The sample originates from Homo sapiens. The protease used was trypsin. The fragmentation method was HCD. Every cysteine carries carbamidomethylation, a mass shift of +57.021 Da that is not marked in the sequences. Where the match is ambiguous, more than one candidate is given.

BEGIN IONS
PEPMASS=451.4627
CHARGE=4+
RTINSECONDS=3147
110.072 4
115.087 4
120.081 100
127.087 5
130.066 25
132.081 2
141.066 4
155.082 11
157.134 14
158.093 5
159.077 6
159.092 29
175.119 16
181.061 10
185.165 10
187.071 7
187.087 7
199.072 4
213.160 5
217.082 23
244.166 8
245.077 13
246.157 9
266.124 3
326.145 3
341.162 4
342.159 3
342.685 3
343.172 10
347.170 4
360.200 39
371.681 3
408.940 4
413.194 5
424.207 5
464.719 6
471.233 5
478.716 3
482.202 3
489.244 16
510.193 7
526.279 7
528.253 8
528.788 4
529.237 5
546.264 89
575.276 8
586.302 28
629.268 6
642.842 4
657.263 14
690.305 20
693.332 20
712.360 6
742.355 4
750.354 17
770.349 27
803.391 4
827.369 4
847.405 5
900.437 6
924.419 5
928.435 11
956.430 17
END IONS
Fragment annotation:
110.072  imm. H
120.081  imm. F
127.087  internal PG-CO
155.082  internal PG
158.093  y1-NH3
159.077  internal GE-CO
159.092  imm. W
175.119  y1
187.071  internal GE
217.082  a2
245.077  b2
246.157  y2
266.124  internal AGH
341.162  internal WPG
342.159  internal GHF
343.172  y3-NH3
347.170  y6++
360.200  y3
413.194  internal AGHF
424.207  y8++
471.233  y4-H2O
478.716  b8++
482.202  a5
489.244  y4
510.193  b5
528.253  y5-H2O
529.237  y5-NH3
546.264  y5
629.268  a6
657.263  b6
693.332  y6
742.355  a7
750.354  y7
770.349  b7
847.405  y8
928.435  a8
956.430  b8
Shortlist: {"DEAGHFLWPGFGENAR": "99%"}
Modifications: none | Mass error: +2.5 ppm | Matched intensity: 73% | Cleavages seen: 12 of 15 | From protein: Phosphoenolpyruvate carboxykinase [GTP], mitochondrial (PCK2, Q16822) | Residues: 538-553